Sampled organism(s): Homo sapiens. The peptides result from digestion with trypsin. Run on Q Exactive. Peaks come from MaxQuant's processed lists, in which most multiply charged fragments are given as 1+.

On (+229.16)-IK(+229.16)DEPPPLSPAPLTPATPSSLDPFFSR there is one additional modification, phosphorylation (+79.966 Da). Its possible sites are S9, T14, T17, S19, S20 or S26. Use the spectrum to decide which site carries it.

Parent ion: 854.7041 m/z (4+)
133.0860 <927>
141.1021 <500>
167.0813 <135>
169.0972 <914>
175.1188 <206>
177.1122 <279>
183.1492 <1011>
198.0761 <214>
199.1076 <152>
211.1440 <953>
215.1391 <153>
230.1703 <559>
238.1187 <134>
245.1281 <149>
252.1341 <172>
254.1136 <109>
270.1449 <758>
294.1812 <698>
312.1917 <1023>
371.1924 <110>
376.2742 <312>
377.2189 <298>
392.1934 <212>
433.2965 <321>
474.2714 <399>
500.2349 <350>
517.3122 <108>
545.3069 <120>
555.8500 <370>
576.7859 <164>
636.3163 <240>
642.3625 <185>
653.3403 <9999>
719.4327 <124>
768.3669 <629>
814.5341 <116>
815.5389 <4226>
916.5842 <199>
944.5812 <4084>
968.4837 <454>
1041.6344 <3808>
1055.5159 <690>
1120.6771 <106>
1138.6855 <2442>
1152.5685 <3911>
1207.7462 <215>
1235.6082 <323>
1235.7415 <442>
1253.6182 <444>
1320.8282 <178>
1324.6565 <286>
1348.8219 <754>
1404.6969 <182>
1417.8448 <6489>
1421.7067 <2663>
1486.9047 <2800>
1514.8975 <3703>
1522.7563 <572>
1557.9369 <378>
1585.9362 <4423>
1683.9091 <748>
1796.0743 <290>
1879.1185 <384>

Looking at y14+ at 1522.7563 and b11+ at 1683.9091, the match is with S9, not with T14. The observation of y13+ at 1421.7067, y14+ at 1522.7563 and b11+ at 1683.9091 is consistent with S9 and inconsistent with T17. For y10+ at 1152.5685, y13+ at 1421.7067 and b11+ at 1683.9091, S9 gives a match and placement on S19 gives none. Position of the modification: S9. Written out: (+229.16)-IK(+229.16)DEPPPLS(+79.97)PAPLTPATPSSLDPFFSR.

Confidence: 99%
Labelled peaks:
141.1021,internal PA-CO
169.0972,internal PA
175.1188,y1+
183.1492,internal PL-CO
199.1076,internal TP
211.1440,internal PL
215.1391,internal LT
230.1703,whole tag
245.1281,internal PF
252.1341,internal TPA-H2O
270.1449,internal TPA
294.1812,internal PLT-H2O
312.1917,internal PLT
371.1924,internal TPAT
392.1934,y3-NH3+
500.2349,internal PSSLD
576.7859,y10++
636.3163,y5-NH3+
653.3403,y5+
768.3669,y6+
815.5389,b3+
916.5842,a4+
944.5812,b4+
968.4837,y8+
1041.6344,b5+
1055.5159,y9+
1120.6771,b6-H2O+
1138.6855,b6+
1152.5685,y10+
1207.7462,a7+
1235.6082,y11-H2O+
1235.7415,b7+
1253.6182,y11+
1320.8282,a8+
1324.6565,y12+
1348.8219,b8+
1417.8448,b9-H3PO4+
1421.7067,y13+
1514.8975,b10-H3PO4+
1522.7563,y14+
1585.9362,b11-H3PO4+
1683.9091,b11+
1796.0743,b13-H3PO4+